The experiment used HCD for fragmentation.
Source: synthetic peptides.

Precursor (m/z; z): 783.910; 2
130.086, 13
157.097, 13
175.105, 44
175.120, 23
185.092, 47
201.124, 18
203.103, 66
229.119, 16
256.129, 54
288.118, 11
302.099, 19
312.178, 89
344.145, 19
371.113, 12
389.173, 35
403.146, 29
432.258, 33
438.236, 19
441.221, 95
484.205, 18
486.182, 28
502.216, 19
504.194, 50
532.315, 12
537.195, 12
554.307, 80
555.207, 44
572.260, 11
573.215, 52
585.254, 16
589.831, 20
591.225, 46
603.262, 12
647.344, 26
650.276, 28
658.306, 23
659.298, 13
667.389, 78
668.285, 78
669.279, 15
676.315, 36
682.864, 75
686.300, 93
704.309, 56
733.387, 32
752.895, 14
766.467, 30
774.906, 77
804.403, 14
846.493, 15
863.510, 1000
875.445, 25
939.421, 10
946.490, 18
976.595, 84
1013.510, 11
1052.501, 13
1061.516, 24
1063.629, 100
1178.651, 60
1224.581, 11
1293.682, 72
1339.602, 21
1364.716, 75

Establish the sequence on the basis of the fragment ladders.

Neutral precursor mass: 1565.805 Da, from m/z 783.910 at charge 2+.

The y series is read from the C-terminus and starts from water plus a proton (19.018):
y1 175.120: +156.102 = R
y2 312.178: +137.058 = H
y3 441.221: +129.043 = E
y4 554.307: +113.086 = L/I
y5 667.389: +113.082 = L/I
y7 863.510: +196.121 = a gap that fits P + V (order open)
y8 976.595: +113.085 = L/I
y9 1063.629: +87.034 = S
y10 1178.651: +115.022 = D
y11 1293.682: +115.031 = D
y12 1364.716: +71.034 = A
Last y ion to MH+: 202.10 = a gap that fits A + M, or T + T (order open)

Here is the b series, read from the N-terminus and starting from a proton (1.007):
b2 203.103: +202.096 = a gap that fits A + M, or T + T (order open)
b? 504.194: +301.091 = a gap that fits D + W (order open)
b? 591.225: +87.031 = S
b? 704.309: +113.084 = L/I
b? 1013.510: +309.201 = a gap, left open

Partial sequence: <202.096>ADDSL<196.121>LLEHR. L is written for L/I.

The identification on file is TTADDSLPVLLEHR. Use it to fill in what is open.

TT weighs 202.095, for the gap of 202.096.
PV weighs 196.121, for the gap of 196.121.
The whole peptide comes to 1565.805 Da, against 1565.805 measured.

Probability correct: 0.99
Peak labels:
y1: 175.120
y2: 312.178
y3: 441.221
y4: 554.307
y5: 667.389
y7: 863.510
y7++: 432.258
y8: 976.595
y9: 1063.629
y9++: 532.315
y10: 1178.651
y10++: 589.831
y11: 1293.682
y11++: 647.344
y12: 1364.716
y12++: 682.864
y13++: 733.387
b2: 203.103
b5: 504.194
b6: 591.225
b7: 704.309
b10: 1013.510
b2-H2O: 185.092
b3-H2O: 256.129
b5-H2O: 486.182
b6-H2O: 573.215
b7-H2O: 686.300
a7: 676.315
precursor-H2O++: 774.906
int. SL: 201.124
int. TAD: 288.118
int. ADD: 302.099
int. TADD: 403.146